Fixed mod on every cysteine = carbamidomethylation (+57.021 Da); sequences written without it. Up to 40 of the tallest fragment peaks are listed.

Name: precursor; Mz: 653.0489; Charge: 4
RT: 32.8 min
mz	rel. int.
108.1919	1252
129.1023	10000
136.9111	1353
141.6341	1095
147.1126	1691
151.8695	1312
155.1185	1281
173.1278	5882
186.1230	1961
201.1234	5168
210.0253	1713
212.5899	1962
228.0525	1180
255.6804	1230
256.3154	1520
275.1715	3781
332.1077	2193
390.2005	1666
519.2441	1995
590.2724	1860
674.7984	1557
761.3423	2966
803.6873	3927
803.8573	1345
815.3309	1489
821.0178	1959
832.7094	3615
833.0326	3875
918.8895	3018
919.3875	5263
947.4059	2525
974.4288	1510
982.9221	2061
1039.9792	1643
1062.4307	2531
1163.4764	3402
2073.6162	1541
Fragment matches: 147.1126 y1 +K | 275.1715 y3 +GA | 390.2005 y4 +D | 519.2441 y5 +E | 590.2724 y6 +A | 761.3423 y8 +GN | 947.4059 y10 +GE | 1062.4307 y11 +D | 1163.4764 y12 +T | 674.7984 y14++ +GK | 803.8573 y16++ +EE | 918.8895 y18++ +TE | 982.9221 y19++ +K | 803.6873 y23+++ | 832.7094 y24+++ +S | 201.1234 b2 +LS | 129.1023 y1-H2O | 974.4288 y19-NH3++ | 173.1278 a2 | 186.1230 int GK | 332.1077 int TDD | 919.3875 y18++ M+1
Candidate: LSTDDLKTEEEGKTDGEGNAEDGAK 99%
Mods: none | Formula: C104H169N29O49 | Precursor mass error: +1.6 ppm | Backbone bonds with an ion: 15 of 24 | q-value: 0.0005 | From protein: Sodium channel regulatory subunit beta-2 (Scn2b, P54900) | Protein's organism: Rattus norvegicus | Precursor neutral mass: 2608.166 Da | Residues whose order the peaks leave open: T3-L6, T8-E9, G12-K13, G16-E17, G18-N19, G23-A24

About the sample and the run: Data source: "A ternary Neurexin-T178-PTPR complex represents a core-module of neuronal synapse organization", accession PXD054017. Organisms in this study: Mus musculus and Rattus norvegicus. Proteins were proteolysed with trypsin.